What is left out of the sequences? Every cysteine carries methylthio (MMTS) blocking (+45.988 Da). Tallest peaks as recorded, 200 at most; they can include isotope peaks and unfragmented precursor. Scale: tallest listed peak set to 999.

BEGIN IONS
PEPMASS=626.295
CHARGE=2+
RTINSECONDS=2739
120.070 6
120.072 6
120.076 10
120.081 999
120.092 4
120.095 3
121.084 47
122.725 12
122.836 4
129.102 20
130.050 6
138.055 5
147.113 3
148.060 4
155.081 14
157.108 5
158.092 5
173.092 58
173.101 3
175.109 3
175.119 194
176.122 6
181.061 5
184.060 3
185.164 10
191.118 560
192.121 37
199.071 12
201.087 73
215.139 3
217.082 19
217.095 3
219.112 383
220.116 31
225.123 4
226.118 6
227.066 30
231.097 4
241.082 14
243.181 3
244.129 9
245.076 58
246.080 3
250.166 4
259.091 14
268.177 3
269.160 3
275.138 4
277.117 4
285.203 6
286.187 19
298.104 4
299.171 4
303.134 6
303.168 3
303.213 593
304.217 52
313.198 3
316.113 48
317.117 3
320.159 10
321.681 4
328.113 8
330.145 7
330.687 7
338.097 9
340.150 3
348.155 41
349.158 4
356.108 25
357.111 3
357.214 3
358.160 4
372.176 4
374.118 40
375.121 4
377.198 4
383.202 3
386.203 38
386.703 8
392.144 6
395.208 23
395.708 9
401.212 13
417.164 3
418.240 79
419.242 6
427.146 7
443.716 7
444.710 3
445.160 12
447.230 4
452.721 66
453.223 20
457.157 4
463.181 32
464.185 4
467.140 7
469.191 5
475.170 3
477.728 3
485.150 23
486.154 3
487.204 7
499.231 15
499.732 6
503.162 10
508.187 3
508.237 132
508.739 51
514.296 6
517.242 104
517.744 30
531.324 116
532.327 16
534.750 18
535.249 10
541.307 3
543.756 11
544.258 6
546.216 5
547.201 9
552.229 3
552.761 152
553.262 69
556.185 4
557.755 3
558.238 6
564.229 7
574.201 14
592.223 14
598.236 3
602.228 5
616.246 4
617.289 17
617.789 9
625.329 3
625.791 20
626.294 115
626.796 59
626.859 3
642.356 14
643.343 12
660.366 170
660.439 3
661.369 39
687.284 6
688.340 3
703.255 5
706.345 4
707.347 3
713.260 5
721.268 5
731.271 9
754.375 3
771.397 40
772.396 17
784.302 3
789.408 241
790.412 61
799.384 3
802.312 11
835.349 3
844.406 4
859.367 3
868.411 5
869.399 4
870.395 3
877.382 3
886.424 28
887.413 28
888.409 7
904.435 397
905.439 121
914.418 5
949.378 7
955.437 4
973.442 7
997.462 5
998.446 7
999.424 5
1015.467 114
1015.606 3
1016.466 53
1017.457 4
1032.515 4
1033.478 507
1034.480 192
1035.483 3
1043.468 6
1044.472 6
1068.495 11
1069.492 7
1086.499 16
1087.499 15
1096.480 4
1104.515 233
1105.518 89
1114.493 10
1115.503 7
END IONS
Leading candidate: FAEDEELDKR
Conf.: 99%
Formula: C53H82N14O21
Calculated mass: 1250.5779 Da
Intensity explained: 92%
Backbone bonds with an ion: 9 of 9
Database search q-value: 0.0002
Observed mass: 1250.575 Da
Cleavage: one end was not made by the enzyme
Residues the ladder does not order: none
Annotated peaks:
m/z 120.081: Imm-F
m/z 121.084: Imm-F iso1
m/z 157.108: y1-H2O
m/z 158.092: y1-NH3
m/z 173.092: internal AE-CO
m/z 175.119: y1
m/z 176.122: y1 iso1
m/z 191.118: a2
m/z 192.121: a2 iso1
m/z 201.087: internal AE
m/z 217.082: internal ED-CO
m/z 219.112: b2
m/z 220.116: b2 iso1
m/z 227.066: internal ED-H2O
m/z 231.097: internal EE-CO
m/z 241.082: internal EE-H2O
m/z 244.129: internal DK
m/z 245.076: internal ED
m/z 246.080: internal ED iso1
m/z 259.091: internal EE
m/z 285.203: y2-H2O
m/z 286.187: y2-NH3
m/z 298.104: internal AED-H2O
m/z 303.213: y2
m/z 304.217: y2 iso1
m/z 316.113: internal AED
m/z 317.117: internal AED iso1
m/z 320.159: a3
m/z 321.681: y5-H2O 2+
m/z 330.145: b3-H2O
m/z 330.687: y5 2+
m/z 340.150: internal ELD-H2O
m/z 348.155: b3
m/z 349.158: b3 iso1
m/z 356.108: internal EDE-H2O
m/z 357.111: internal EDE-H2O iso1
m/z 357.214: internal LDK
m/z 358.160: internal ELD
m/z 372.176: internal EEL
m/z 374.118: internal EDE
m/z 375.121: internal EDE iso1
m/z 386.203: y6-H2O 2+
m/z 386.703: y6-H2O 2+ iso1
m/z 395.208: y6 2+
m/z 395.708: y6 2+ iso1
m/z 401.212: y3-NH3
m/z 418.240: y3
m/z 419.242: y3 iso1
m/z 443.716: y7-H2O 2+
m/z 452.721: y7 2+
m/z 453.223: y7 2+ iso1
m/z 463.181: b4
m/z 464.185: b4 iso1
m/z 487.204: internal DEEL
m/z 503.162: internal EDEE
m/z 508.237: y8-H2O 2+
m/z 508.739: y8-H2O 2+ iso1
m/z 514.296: y4-NH3
m/z 517.242: y8 2+
m/z 517.744: y8 2+ iso1
m/z 531.324: y4
m/z 532.327: y4 iso1
m/z 543.756: y9-H2O 2+
m/z 544.258: y9-H2O 2+ iso1
m/z 552.761: y9 2+
m/z 553.262: y9 2+ iso1
m/z 564.229: a5
m/z 592.223: b5
m/z 617.289: precursor-H2O 2+
m/z 617.789: precursor-H2O 2+ iso1
m/z 626.294: precursor 2+
m/z 626.796: precursor 2+ iso1
m/z 642.356: y5-H2O
m/z 643.343: y5-NH3
m/z 660.366: y5
m/z 661.369: y5 iso1
m/z 703.255: b6-H2O
m/z 721.268: b6
m/z 771.397: y6-H2O
m/z 772.396: y6-H2O iso1
m/z 789.408: y6
m/z 790.412: y6 iso1
m/z 886.424: y7-H2O
m/z 887.413: y7-NH3
m/z 888.409: y7-NH3 iso1
m/z 904.435: y7
m/z 905.439: y7 iso1
m/z 949.378: b8
m/z 1015.467: y8-H2O
m/z 1016.466: y8-H2O iso1
m/z 1033.478: y8
m/z 1034.480: y8 iso1
m/z 1035.483: y8 iso2
m/z 1086.499: y9-H2O
m/z 1087.499: y9-H2O iso1
m/z 1104.515: y9
m/z 1105.518: y9 iso1

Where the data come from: The sample was prepared from Marchantia polymorpha. The digestion used trypsin. Peptides were fragmented with HCD and the spectra were recorded on Orbitrap Exploris 480.